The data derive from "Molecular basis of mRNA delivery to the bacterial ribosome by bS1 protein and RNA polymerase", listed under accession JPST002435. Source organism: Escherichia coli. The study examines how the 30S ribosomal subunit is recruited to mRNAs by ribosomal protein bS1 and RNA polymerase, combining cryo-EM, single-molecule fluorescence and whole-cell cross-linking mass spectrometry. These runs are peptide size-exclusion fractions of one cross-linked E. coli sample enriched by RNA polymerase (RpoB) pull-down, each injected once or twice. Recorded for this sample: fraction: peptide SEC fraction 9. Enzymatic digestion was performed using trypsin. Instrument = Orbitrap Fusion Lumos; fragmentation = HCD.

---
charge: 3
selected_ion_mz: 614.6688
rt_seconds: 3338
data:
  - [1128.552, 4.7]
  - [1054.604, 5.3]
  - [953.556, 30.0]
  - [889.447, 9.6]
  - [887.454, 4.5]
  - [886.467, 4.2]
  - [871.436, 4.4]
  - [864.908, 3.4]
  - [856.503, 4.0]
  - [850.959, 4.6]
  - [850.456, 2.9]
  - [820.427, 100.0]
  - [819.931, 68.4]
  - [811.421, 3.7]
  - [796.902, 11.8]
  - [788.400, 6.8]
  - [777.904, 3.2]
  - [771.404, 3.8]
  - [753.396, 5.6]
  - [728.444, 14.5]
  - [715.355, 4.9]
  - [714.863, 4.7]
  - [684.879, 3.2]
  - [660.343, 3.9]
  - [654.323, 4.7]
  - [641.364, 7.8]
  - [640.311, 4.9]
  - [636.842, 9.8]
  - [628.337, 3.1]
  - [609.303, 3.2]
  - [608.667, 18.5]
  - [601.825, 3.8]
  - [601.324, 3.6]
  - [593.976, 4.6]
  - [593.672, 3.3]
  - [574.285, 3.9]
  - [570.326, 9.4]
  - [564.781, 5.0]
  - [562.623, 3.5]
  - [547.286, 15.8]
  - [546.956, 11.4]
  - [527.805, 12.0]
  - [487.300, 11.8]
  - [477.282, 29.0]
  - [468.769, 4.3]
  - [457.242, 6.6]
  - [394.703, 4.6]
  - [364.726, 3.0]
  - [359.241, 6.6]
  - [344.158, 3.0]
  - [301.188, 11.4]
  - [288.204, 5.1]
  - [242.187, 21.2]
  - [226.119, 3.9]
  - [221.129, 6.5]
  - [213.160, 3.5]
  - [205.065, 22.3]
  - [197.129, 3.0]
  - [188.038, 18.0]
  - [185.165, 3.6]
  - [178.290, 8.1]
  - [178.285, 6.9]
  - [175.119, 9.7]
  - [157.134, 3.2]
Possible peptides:
1. LSQQLAM(+15.99)TPQLQQAIR [secure, 99%]
PTMs: oxidation on M7 | Chemical formula: C78H136N24O25S | Theoretical neutral mass: 1840.9829 Da | Matched intensity: 36% | Bond coverage: 11 of 15 | Protein: RNA polymerase sigma-54 factor (rpoN, P24255)
Explained peaks: y1 +R (175.119), y2 +I (288.204), y3 +A (359.241), y4 +Q (487.300), y6 +LQ (728.444), y6^2 (364.726), y7 +Q (856.503), y8 +P (953.556), y8^2 (477.282), y9 +T (1054.604), y9^2 (527.805), y10^2 +M(+15.99) (601.324), y11^2 +A (636.842), b4 (457.242), b5 +L (570.326), b6 +A (641.364), b7 +M(+15.99) (788.400), b8 +T (889.447), y8-17^2 (468.769), b8-18 (871.436), a3 (301.188), p-18^3 (608.667), internal SQQ (344.158), y10^2 iso1 (601.825)